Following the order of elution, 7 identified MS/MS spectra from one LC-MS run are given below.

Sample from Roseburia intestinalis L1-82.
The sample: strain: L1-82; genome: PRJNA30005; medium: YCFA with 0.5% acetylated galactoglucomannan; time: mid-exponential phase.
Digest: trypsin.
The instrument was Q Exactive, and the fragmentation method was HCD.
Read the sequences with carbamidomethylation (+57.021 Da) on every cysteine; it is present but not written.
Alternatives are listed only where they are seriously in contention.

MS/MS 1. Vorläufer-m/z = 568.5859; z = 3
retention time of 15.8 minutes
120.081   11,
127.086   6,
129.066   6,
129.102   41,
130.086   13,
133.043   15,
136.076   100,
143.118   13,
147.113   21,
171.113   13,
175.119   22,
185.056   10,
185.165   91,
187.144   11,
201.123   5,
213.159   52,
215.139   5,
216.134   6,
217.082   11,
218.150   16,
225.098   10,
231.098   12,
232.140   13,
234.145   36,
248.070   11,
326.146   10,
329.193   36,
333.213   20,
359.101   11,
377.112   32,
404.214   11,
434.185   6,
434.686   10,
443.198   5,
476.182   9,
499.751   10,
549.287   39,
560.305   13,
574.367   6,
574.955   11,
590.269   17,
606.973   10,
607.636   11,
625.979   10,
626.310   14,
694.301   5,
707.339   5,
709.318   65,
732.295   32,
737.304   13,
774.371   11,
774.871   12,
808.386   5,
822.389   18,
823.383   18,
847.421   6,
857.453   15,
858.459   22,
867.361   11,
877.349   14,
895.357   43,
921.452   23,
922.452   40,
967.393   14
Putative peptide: GATSHYDYVCSEVSK picked at isotope +1 (99%)
Intensity explained: 44%
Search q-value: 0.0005
Protein match: 6,7-dimethyl-8-ribityllumazine synthase (ribH, C7GB09)
Position in protein: 85-99
Ion assignments: y1+ at 147.113, y2+ at 234.145, y3+ at 333.213, y5+ at 549.287, y6+ at 709.318, y7+ at 808.386, b2+ at 129.066, b7+ at 732.295, b8+ at 895.357, y1-H2O+ at 129.102, y1-NH3+ at 130.086, y2-H2O+ at 216.134, b8-H2O+ at 877.349, a8+ at 867.361, int(TSH) at 326.146, int(CSE-H2O) at 359.101, int(CSE) at 377.112, int(VCSE) at 476.182, immonium C(cam) at 133.043, immonium Y at 136.076

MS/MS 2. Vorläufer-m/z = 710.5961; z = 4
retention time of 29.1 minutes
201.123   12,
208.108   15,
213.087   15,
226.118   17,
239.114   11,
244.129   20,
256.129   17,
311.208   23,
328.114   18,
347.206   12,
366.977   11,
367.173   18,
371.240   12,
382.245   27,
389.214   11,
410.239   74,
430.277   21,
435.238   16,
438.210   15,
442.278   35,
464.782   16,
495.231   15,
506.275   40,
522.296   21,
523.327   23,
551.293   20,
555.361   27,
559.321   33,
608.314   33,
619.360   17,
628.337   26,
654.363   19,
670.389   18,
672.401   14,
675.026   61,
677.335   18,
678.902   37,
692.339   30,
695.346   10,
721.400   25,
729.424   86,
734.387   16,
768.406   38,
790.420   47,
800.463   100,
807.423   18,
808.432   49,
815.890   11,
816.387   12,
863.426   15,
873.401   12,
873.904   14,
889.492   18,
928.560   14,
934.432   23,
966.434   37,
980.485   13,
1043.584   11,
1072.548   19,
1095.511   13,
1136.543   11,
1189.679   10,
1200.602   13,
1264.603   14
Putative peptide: IGATHAGISVGEDGATHQCLEDIALM(+15.99)R picked at isotope +1 (99%)
Intensity explained: 41%
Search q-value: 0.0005
Protein match: 1-deoxy-D-xylulose-5-phosphate synthase (dxs_1, C7GFA2)
Position in protein: 105-131
Ion assignments: y3+ at 435.238, y4+ at 506.275, y5+ at 619.360, y6+ at 734.387, y7+ at 863.426, y9+ at 1136.543, y10+ at 1264.603, y14++ at 815.890, y15++ at 873.401, y17++ at 966.434, b6+ at 551.293, b7+ at 608.314, b8+ at 721.400, b9+ at 808.432, y3-CH4SO+ at 371.240, y4-CH4SO+ at 442.278, y5-CH4SO+ at 555.361, y6-CH4SO+ at 670.389, y9-CH4SO+ at 1072.548, y10-CH4SO+ at 1200.602, y17-CH4SO++ at 934.432, b9-H2O+ at 790.420, b10-H2O+ at 889.492, int(SVG-H2O) at 226.118, int(SVG) at 244.129, int(THQ) at 367.173, int(ATHQ) at 438.210, y14++ 13C at 816.387, y15++ 13C at 873.904

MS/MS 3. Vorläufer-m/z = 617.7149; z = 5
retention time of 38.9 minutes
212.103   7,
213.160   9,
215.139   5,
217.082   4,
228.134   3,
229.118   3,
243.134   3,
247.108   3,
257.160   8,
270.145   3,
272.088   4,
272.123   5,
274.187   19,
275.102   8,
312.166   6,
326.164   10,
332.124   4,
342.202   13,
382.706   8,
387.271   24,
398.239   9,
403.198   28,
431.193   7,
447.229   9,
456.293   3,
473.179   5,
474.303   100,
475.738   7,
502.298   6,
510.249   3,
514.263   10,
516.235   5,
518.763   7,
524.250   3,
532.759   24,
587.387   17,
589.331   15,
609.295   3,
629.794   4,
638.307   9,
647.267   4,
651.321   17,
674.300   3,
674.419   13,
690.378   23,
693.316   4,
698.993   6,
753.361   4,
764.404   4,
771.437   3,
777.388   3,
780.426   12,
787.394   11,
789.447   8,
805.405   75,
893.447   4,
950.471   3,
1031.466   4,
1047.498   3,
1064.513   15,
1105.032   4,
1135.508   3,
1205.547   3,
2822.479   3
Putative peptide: ERIDHLEGNPNFTVHYGDLSDSLSLVR picked at isotope +1 (98%)
Intensity explained: 56%
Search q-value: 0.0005
Protein match: GDP-mannose 4,6-dehydratase (gmd, C7G787)
Position in protein: 42-68
Ion assignments: y2+ at 274.187, y3+ at 387.271, y4+ at 474.303, y5+ at 587.387, y6+ at 674.419, y7+ at 789.447, b4+ at 514.263, b5+ at 651.321, b5++ at 326.164, b6+ at 764.404, b6++ at 382.706, b7+ at 893.447, b7++ at 447.229, b8+ at 950.471, b8++ at 475.738, b9+ at 1064.513, b9++ at 532.759, b11++ at 638.307, b18+++ at 698.993, b21++ at 1205.547, y2-NH3+ at 257.160, y4-H2O+ at 456.293, y7-H2O+ at 771.437, b9-NH3++ at 524.250, b11-NH3++ at 629.794, b13-H2O++ at 753.361, int(NP) at 212.103, int(LV) at 213.160, int(LE-CO) at 215.139, int(ID) at 229.118, int(LE) at 243.134, int(HYGD) at 473.179

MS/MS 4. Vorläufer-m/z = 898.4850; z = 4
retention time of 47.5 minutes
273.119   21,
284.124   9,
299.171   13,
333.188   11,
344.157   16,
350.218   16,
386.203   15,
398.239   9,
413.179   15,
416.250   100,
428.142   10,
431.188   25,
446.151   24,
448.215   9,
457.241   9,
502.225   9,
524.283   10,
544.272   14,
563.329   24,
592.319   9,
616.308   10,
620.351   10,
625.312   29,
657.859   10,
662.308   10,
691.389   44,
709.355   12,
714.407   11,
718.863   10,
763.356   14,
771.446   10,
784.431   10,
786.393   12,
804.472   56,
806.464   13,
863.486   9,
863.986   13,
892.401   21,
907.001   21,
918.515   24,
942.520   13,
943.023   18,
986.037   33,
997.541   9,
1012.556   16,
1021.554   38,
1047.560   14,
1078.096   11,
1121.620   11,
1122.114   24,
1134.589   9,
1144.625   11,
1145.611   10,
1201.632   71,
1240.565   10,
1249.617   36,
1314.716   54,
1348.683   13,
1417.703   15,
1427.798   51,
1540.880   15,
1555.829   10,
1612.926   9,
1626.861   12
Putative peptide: VIHGGVGAINESDVSLASASNAIIIGFNVRPDPTAK picked at isotope +1 (99%)
Intensity explained: 81%
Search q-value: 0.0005
Protein match: Translation initiation factor IF-2 (infB, C7GDK7)
Position in protein: 819-854
Ion assignments: y4+ at 416.250, y7+ at 784.431, y9+ at 997.541, y9+++ at 333.188, y11+ at 1201.632, y12+ at 1314.716, y12++ at 657.859, y13+ at 1427.798, y13++ at 714.407, y14+ at 1540.880, y15++ at 806.464, y16++ at 863.486, y17++ at 907.001, y18++ at 942.520, y19++ at 986.037, y20++ at 1021.554, y21++ at 1078.096, y22++ at 1121.620, b3+ at 350.218, b6+ at 563.329, b7+ at 620.351, b8+ at 691.389, b9+ at 804.472, b10+ at 918.515, b11+ at 1047.560, b11++ at 524.283, b12+ at 1134.589, b13+ at 1249.617, b13++ at 625.312, b14+ at 1348.683, y4-H2O+ at 398.239, y11-H2O++ at 592.319, y20-H2O++ at 1012.556, b13-H2O++ at 616.308, b15-H2O+ at 1417.703, b15-H2O++ at 709.355, int(ASN) at 273.119, int(AIN) at 299.171, int(ASNA) at 344.157, int(SNAI) at 386.203, int(NESD) at 446.151, y16++ 13C at 863.986, y18++ 13C at 943.023, y22++ 13C at 1122.114

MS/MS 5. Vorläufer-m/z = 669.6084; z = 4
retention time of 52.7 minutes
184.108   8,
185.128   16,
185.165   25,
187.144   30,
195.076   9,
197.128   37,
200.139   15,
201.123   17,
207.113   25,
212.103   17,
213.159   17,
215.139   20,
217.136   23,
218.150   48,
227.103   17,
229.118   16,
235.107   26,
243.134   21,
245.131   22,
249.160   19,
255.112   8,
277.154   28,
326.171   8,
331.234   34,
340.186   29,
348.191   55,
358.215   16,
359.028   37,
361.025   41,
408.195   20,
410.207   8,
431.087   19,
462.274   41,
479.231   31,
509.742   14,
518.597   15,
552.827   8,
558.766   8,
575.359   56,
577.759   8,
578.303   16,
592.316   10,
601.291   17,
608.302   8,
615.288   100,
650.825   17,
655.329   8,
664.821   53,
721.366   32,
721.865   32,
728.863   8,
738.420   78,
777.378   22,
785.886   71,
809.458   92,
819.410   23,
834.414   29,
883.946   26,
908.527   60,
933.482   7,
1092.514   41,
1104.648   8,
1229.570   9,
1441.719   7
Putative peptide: NPFSTRPYEHVLEPVVAYLMIAK picked at isotope +1 (99%)
Intensity explained: 81%
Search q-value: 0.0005
Protein match: CDP-glucose 4,6-dehydratase (rfbG, C7G9D2)
Position in protein: 220-242
Ion assignments: y2+ at 218.150, y3+ at 331.234, y4+ at 462.274, y5+ at 575.359, y6+ at 738.420, y7+ at 809.458, y8+ at 908.527, y10+ at 1104.648, y10++ at 552.827, b2+ at 212.103, b9+ at 1092.514, b10+ at 1229.570, b10++ at 615.288, b11++ at 664.821, b12+ at 1441.719, b12++ at 721.366, b13++ at 785.886, b14++ at 834.414, b15++ at 883.946, b16++ at 933.482, y2-H2O+ at 200.139, y2-NH3+ at 201.123, b2-NH3+ at 195.076, b13-NH3++ at 777.378, a2+ at 184.108, int(IA) at 185.128, int(VL-CO) at 185.165, int(PV) at 197.128, int(FS-CO) at 207.113, int(VL) at 213.159, int(LE-CO) at 215.139, int(LM-CO) at 217.136, int(EP) at 227.103, int(FS) at 235.107, int(LE) at 243.134, int(LM) at 245.131, int(YL-CO) at 249.160, int(YL) at 277.154, int(EPV) at 326.171, int(LEP) at 340.186, int(AYL) at 348.191, int(LMI) at 358.215, int(YLM) at 408.195, int(AYLM) at 479.231, b12++ 13C at 721.865

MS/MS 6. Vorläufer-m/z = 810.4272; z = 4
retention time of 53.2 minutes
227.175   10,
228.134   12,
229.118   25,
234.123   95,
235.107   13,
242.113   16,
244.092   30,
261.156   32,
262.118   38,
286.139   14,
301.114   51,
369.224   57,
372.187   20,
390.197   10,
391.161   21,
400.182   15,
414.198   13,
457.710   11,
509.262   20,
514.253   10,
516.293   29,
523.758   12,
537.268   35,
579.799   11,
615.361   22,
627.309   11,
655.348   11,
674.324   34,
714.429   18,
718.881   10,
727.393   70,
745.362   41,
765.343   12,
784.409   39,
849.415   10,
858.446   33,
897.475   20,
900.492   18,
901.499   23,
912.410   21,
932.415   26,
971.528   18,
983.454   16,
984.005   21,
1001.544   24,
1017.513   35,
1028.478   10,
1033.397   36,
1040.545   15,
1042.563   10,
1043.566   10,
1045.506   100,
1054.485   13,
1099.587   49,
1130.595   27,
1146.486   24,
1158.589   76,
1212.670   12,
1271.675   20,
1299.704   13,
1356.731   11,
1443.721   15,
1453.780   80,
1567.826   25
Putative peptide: NFEGGRPSSIIIGDQVNPGSLGALLAHFENK picked at isotope +1 (99%)
Intensity explained: 74%
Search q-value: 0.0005
Protein match: Glucose-6-phosphate isomerase (pgi, C7GBK3)
Position in protein: 471-501
Ion assignments: y2+ at 261.156, y3+ at 390.197, y4+ at 537.268, y5+ at 674.324, y6+ at 745.362, y7+ at 858.446, y8+ at 971.528, y9+ at 1042.563, y10+ at 1099.587, y11+ at 1212.670, y12+ at 1299.704, y13+ at 1356.731, y14+ at 1453.780, y14++ at 727.393, y15+ at 1567.826, y15++ at 784.409, y19++ at 984.005, y20++ at 1040.545, b2+ at 262.118, b3+ at 391.161, b9+ at 932.415, b10+ at 1045.506, b11+ at 1158.589, b11++ at 579.799, b12+ at 1271.675, b14+ at 1443.721, y3-H2O+ at 372.187, y14-NH3++ at 718.881, b8-H2O++ at 414.198, b9-H2O++ at 457.710, b10-NH3+ at 1028.478, b10-H2O++ at 514.253, a2+ at 234.123, a10+ at 1017.513, a11+ at 1130.595, int(II) at 227.175, int(QV) at 228.134, int(PGS) at 242.113, int(DQ) at 244.092, int(IGD) at 286.139, int(GDQ) at 301.114, int(GDQV) at 400.182, y9+ 13C at 1043.566

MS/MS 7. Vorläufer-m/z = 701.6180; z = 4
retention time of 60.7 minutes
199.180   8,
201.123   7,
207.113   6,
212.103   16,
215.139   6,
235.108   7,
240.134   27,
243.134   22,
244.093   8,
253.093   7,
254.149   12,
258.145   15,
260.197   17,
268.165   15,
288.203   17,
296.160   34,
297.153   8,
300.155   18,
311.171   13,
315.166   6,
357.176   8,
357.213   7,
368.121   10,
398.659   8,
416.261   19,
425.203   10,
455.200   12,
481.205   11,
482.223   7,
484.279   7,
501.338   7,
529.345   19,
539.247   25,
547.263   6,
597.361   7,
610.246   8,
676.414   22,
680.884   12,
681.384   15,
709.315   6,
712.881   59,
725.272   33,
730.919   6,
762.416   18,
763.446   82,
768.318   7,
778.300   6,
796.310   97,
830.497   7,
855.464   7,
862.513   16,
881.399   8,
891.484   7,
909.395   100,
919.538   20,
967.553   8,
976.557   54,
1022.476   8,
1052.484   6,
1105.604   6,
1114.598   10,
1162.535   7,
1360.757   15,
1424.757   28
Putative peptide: HDDIEDAIIASVVPNVM(+15.99)HSLEGAIIK picked at isotope +1 (99%)
Intensity explained: 60%
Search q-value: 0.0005
Protein match: Type III pantothenate kinase (coaX, C7G5P8)
Position in protein: 54-79
Ion assignments: y2+ at 260.197, y5+ at 501.338, y8+ at 830.497, y9+ at 967.553, y9++ at 484.279, y10+ at 1114.598, y13+ at 1424.757, y13++ at 712.881, y14++ at 762.416, y16++ at 855.464, b2+ at 253.093, b3+ at 368.121, b4+ at 481.205, b5+ at 610.246, b6+ at 725.272, b7+ at 796.310, b7++ at 398.659, b8+ at 909.395, b8++ at 455.200, b9+ at 1022.476, b10++ at 547.263, y13-CH4SO+ at 1360.757, y13-CH4SO++ at 680.884, b7-H2O+ at 778.300, b11-H2O+ at 1162.535, a7+ at 768.318, a8+ at 881.399, int(SL) at 201.123, int(PN) at 212.103, int(IE-CO) at 215.139, int(ASV-H2O) at 240.134, int(IE) at 243.134, int(ASV) at 258.145, int(DAI) at 300.155, int(VPN) at 311.171, int(ASVV) at 357.213, y13-CH4SO++ 13C at 681.384